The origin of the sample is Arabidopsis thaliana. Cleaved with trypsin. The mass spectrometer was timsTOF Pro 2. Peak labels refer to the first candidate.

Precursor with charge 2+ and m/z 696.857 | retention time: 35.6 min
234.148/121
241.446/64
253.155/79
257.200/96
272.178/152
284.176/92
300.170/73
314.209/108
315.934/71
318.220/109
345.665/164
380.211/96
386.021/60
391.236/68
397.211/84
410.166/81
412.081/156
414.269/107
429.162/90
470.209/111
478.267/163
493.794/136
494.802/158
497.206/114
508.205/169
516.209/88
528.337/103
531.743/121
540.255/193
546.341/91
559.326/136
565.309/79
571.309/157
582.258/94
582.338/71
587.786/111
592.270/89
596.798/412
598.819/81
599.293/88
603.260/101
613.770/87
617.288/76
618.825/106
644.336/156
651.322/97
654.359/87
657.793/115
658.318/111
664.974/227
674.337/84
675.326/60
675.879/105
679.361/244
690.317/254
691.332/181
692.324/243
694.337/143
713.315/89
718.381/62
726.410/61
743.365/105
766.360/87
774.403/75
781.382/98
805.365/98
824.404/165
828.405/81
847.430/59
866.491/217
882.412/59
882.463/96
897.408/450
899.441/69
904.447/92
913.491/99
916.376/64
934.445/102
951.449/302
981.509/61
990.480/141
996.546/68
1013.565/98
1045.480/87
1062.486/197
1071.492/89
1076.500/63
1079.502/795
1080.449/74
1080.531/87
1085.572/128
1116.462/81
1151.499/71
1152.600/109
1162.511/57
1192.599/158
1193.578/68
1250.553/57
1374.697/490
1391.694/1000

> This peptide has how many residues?
Residue count: 12.

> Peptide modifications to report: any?
No modification to report.

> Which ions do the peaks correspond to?
234.148 y2
314.209 b3
478.267 y4
531.743 y9-NH3^2
540.255 y9^2
565.309 y5
571.309 b5
587.786 y10-H2O^2
596.798 y10^2
644.336 y11-H2O^2
694.337 y6
805.365 y7-NH3
828.405 b7
951.449 y8
1062.486 y9-NH3
1079.502 y9
1192.599 y10

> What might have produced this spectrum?
SIIQEQESIMSK
Reliability: high

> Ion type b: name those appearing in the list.
b3, b5 and b7.

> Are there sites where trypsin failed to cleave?
It has none.

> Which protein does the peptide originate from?
Afadin/alpha-actinin-binding protein (MSF19.7, F4KAN9), residues 342 to 353; the same sequence is also encoded elsewhere (other genes: 7).